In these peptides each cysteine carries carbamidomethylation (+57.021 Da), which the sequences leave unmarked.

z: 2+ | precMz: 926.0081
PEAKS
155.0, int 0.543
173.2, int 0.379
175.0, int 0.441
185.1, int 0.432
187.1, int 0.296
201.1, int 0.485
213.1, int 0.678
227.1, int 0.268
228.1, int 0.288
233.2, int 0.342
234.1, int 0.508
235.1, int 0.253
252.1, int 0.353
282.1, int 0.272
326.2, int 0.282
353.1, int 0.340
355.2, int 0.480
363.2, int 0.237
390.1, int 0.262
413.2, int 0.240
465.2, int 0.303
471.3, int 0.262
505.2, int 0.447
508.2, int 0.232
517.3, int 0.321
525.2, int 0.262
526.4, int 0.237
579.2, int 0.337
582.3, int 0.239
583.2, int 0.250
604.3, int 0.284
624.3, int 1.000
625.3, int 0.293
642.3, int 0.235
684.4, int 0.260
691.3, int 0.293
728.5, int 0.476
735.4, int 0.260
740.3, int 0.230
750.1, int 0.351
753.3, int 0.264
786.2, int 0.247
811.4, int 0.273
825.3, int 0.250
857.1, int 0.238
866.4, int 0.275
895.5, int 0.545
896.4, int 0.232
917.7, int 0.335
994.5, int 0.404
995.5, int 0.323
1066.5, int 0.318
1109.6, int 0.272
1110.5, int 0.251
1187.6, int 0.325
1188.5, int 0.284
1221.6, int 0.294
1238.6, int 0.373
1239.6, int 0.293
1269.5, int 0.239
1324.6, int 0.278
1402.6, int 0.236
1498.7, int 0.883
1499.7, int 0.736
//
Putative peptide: TDK[Label:13C(6)15N(2)]PYEDVSIINITVK[Label:13C(6)15N(2)], probability 99%
Formula: C70[13C]12H135N15[15N]4O28
Theoretical neutral mass: 1850.0008 Da
Bonds covered: 8 of 15
Source protein: Peptidylprolyl isomerase domain and WD repeat-containing protein 1 (PPWD1, Q96BP3)
Protein's organism: Homo sapiens
Measured neutral mass: 1850.002 Da
Order taken from the database: T1-K3, P4-Y5, S9-I11, N12-I13, T14-V15
Peak annotations: 1498.7 -> y(13), 1499.7 -> y(13) isotope, 895.5 -> y(8), 155.0 -> y(1), 355.2 -> y(3), 994.5 -> y(9), 1238.6 -> y(11), 750.1 -> y(13)^2+, 353.1 -> b(3), 995.5 -> y(9) isotope, 1221.6 -> y(11)-NH3, 1239.6 -> y(11) isotope, 1109.6 -> y(10), 582.3 -> y(5), 1269.5 -> b(11), 896.4 -> y(8) isotope

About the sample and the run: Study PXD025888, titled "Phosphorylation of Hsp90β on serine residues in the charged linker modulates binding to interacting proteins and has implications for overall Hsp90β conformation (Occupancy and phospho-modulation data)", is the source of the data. Sample from Homo sapiens. Tandem mass spectra were obtained on Orbitrap Fusion. Fragment masses are of low resolution, good to about 0.5 m/z.